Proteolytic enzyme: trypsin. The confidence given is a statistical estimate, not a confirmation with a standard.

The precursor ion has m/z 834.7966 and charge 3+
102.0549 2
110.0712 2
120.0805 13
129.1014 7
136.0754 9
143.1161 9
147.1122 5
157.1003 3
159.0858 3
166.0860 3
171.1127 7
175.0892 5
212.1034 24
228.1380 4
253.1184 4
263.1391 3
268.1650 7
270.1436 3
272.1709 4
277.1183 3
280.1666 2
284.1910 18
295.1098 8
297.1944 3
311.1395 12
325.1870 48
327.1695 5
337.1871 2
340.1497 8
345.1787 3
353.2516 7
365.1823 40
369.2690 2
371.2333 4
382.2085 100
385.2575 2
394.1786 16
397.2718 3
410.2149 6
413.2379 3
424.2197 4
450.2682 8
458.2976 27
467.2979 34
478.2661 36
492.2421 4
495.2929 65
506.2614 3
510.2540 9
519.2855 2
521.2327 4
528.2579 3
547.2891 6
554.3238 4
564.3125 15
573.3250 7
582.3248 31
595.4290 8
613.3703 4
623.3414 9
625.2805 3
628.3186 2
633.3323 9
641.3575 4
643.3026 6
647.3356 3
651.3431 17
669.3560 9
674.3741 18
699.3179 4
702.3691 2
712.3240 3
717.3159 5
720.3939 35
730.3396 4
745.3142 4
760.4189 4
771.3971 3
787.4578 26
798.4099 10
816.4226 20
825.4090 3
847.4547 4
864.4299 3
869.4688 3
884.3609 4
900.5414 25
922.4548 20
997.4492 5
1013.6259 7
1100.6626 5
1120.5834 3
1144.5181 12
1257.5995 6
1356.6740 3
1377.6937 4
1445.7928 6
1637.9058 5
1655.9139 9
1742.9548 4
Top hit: GILLEAYSPLGSSNSLLLTDPTIK
Posterior probability: 99%
Modified residues: none | Chemical formula: C113H188N26O37 | Monoisotopic mass: 2501.3629 Da | Error: +2.0 ppm | Explained intensity: 18% | Bonds covered: 12 of 23 | Order not shown by the fragments: G1-I2, L3-Y7, P9-L10, G11-N14, P21-I23
Fragment ions:
102.0549	E immonium
129.1014	y1-H2O
136.0754	Y immonium
143.1161	a2
147.1122	y1
171.1127	b2
458.2976	y4
573.3250	y5
674.3741	y6
760.4189	b7
787.4578	y7
847.4547	b8
900.5414	y8
1013.6259	y9
1100.6626	y10
1445.7928	y14
1637.9058	y16-H2O
1655.9139	y16
1742.9548	y17
Further peaks fit a co-eluting peptide: FYVIFLENTDYDK/2 at m/z 833.90, with b2 311.1395, y7 884.3609, y8 997.4492, y9 1144.5181, y10 1257.5995, y11 1356.6740